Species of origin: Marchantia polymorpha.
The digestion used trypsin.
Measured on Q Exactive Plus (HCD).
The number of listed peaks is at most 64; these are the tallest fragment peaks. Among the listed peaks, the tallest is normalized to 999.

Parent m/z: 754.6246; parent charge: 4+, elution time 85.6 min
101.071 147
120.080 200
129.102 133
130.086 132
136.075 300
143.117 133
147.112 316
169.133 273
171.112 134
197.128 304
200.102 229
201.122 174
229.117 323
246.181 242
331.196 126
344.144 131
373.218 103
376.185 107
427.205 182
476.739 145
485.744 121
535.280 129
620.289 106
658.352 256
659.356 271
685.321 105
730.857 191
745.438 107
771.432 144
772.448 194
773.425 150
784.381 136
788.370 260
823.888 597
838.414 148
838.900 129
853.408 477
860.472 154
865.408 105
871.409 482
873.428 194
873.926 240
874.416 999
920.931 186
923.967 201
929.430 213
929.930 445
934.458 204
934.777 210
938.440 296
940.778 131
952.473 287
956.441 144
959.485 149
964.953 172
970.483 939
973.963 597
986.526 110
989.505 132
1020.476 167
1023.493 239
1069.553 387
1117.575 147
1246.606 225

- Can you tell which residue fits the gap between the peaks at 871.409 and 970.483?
  Peak-to-peak difference 99.074; matches valine (V), residue mass 99.068.

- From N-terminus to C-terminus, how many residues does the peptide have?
  A total of 27 residues.

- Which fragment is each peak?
  147.112: y_1 +K | 246.181: y_2 +V | 745.438: y_6 | 860.472: y_7 +D | 989.505: y_8 +E | 1117.575: y_9 +Q | 1246.606: y_10 +E | 730.857: y_12^2 +DV | 788.370: y_13^2 +D | 823.888: y_14^2 +A | 874.416: y_15^2 +T | 938.440: y_16^2 +Q | 973.963: y_17^2 +A | 1023.493: y_18^2 +V | 197.128: b_2 +VP | 784.381: b_7 | 871.409: b_8 +S | 970.483: b_9 +V | 1069.553: b_10 +V | 129.102: y_1-H2O | 130.086: y_1-NH3 | 865.408: y_15-H2O^2 | 929.430: y_16-H2O^2 | 929.930: y_16-NH3^2 | 964.953: y_17-H2O^2 | 373.218: b_4-H2O | 853.408: b_8-H2O | 952.473: b_9-H2O | 169.133: a_2 | 143.117: VA-CO internal | 171.112: VA internal | 200.102: AQ internal | 201.122: VE-CO internal | 229.117: VE internal | 344.144: DVE internal | 685.321: PPPTYE internal | 101.071: Imm-Q | 136.075: Imm-Y

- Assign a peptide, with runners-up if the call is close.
  VPPPTYESVVAQTADDVEQEDEKEIVK
Match probability: 0.95
Also possible: PVPPTYESVVAQTADDVEQEDEKEIVK (0.05)
The peaks leave doubt about the order of one residue pair.